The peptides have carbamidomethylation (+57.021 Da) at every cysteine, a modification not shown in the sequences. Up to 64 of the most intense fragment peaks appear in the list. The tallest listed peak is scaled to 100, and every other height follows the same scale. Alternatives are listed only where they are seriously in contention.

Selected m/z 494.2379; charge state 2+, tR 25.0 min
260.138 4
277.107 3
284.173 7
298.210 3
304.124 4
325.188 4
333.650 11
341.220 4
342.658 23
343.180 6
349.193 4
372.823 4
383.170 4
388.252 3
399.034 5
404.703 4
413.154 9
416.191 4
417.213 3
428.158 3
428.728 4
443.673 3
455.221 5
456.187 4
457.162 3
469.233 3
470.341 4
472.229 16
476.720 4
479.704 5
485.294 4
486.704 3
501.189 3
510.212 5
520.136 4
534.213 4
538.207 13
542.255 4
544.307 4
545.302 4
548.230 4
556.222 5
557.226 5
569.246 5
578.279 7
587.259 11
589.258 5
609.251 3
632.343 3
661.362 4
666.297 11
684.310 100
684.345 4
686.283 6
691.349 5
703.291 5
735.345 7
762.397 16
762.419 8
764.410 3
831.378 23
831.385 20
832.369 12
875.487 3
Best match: GVFPDMGHK
Match confidence: near certain, 99%
Modified residues: none; Chemical formula: C44H66N12O12S; Calculated mass: 986.4644 Da; Mass error: -3.2 ppm; Matched intensity: 47%; Bonds covered: 5 of 8; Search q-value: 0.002; Protein match: Phosphinothricin N-acetyltransferase (CCNA_00984, A0A0H3C6W1); Residues: 143-151; Taxon: Caulobacter vibrioides; Measured neutral mass: 986.461 Da; Order not shown by the fragments: G1-V2, M6-G7, H8-K9
Fragment matches: y2 at 284.173; y4 at 472.229; y5 at 587.259; y6 at 684.310; y6^2 at 342.658; y7 at 831.385; y7^2 at 416.191; y5-18 at 569.246; y6-18 at 666.297; y6-18^2 at 333.650; b7-18 at 686.283; int(PDMGH) at 538.207

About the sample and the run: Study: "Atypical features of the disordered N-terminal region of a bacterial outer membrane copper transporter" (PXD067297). Sample source (organism): Caulobacter vibrioides NA1000. Sample details: strain: NA1000; medium: PYE. Proteins were cut into peptides with trypsin. Spectra were acquired on timsTOF Pro.